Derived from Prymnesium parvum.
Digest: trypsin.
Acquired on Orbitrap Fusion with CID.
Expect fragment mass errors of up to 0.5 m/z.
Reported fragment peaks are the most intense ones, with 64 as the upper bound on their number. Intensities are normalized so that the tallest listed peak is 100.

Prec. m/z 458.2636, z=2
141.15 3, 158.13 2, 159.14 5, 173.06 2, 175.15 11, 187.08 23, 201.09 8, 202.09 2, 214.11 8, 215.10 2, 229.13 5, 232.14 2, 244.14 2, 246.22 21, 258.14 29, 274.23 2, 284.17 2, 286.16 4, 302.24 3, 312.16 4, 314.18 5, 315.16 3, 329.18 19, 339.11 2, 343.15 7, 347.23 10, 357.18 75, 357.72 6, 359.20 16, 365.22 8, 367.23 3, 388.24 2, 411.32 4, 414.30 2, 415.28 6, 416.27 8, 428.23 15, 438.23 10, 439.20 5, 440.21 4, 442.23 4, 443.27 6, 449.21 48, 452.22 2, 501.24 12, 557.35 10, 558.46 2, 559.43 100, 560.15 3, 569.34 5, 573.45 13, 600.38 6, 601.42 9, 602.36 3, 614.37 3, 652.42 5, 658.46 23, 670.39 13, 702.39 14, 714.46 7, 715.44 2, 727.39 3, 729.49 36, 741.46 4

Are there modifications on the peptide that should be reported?
No reportable modification.

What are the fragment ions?
175.15 y1; 246.22 y2; 359.20 y3; 559.43 y5; 658.46 y6; 729.49 y7; 365.22 y7++; 187.08 b2; 258.14 b3; 357.18 b4; 557.35 b6; 670.39 b7; 741.46 b8; 158.13 y1-NH3; 229.13 y2-NH3; 443.27 y4-NH3; 339.11 b4-H2O; 438.23 b5-H2O; 652.42 b7-H2O; 159.14 a2; 329.18 a4; 428.23 a5; 449.21 parent-H2O++; 558.46 b6 M+1

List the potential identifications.
GEAVVTLAR
Conf.: high, 99%

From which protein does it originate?
NAD(P)-binding domain-containing protein (AB1Y20_022164, A0AB34JHZ1), residues 62 to 70.

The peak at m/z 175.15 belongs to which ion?
The peak at m/z 175.15 is the ion y1, which here means the last residue (R), charge 1+.